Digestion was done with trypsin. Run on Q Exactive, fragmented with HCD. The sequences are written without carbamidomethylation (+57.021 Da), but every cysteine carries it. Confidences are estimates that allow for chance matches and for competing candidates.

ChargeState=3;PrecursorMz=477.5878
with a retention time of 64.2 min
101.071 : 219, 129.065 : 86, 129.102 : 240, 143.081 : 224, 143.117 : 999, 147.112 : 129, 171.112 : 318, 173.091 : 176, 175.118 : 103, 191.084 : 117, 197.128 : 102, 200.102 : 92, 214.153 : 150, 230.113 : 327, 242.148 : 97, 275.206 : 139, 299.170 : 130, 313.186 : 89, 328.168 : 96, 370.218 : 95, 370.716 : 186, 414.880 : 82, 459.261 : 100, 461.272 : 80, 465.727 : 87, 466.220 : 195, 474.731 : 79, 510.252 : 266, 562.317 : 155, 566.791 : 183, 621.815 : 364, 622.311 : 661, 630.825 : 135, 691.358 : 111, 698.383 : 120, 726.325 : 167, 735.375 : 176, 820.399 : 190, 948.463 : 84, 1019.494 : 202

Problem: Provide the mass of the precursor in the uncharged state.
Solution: With 1.00728 as the proton mass, (m/z − 1.00728) × 3 = 1429.742 Da.

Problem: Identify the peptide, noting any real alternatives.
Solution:
* AVQLAQEETGEKK	0.99

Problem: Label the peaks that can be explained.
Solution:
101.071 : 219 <immonium Q>, 129.065 : 86 <unassigned>, 129.102 : 240 <y1-H2O+>, 143.081 : 224 <unassigned>, 143.117 : 999 <a2+>, 147.112 : 129 <y1+>, 171.112 : 318 <b2+>, 173.091 : 176 <unassigned>, 175.118 : 103 <unassigned>, 191.084 : 117 <unassigned>, 197.128 : 102 <unassigned>, 200.102 : 92 <internal-AQ>, 214.153 : 150 <internal-QL-CO>, 230.113 : 327 <unassigned>, 242.148 : 97 <internal-QL>, 275.206 : 139 <y2+>, 299.170 : 130 <b3+>, 313.186 : 89 <internal-QLA>, 328.168 : 96 <unassigned>, 370.218 : 95 <unassigned>, 370.716 : 186 <unassigned>, 414.880 : 82 <unassigned>, 459.261 : 100 <unassigned>, 461.272 : 80 <y4+>, 465.727 : 87 <y8-H2O++>, 466.220 : 195 <y8-NH3++>, 474.731 : 79 <y8++>, 510.252 : 266 <y9++>, 562.317 : 155 <y5+>, 566.791 : 183 <y10++>, 621.815 : 364 <y11-H2O++>, 622.311 : 661 <y11-NH3++>, 630.825 : 135 <y11++>, 691.358 : 111 <y6+>, 698.383 : 120 <unassigned>, 726.325 : 167 <unassigned>, 735.375 : 176 <unassigned>, 820.399 : 190 <y7+>, 948.463 : 84 <y8+>, 1019.494 : 202 <y9+>

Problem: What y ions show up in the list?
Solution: y1, y2, y4, y5, y6, y7, y8, y9, y10 and y11.

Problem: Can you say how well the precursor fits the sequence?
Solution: The calculated value is m/z 477.5877, and the resulting error is +0.2 ppm.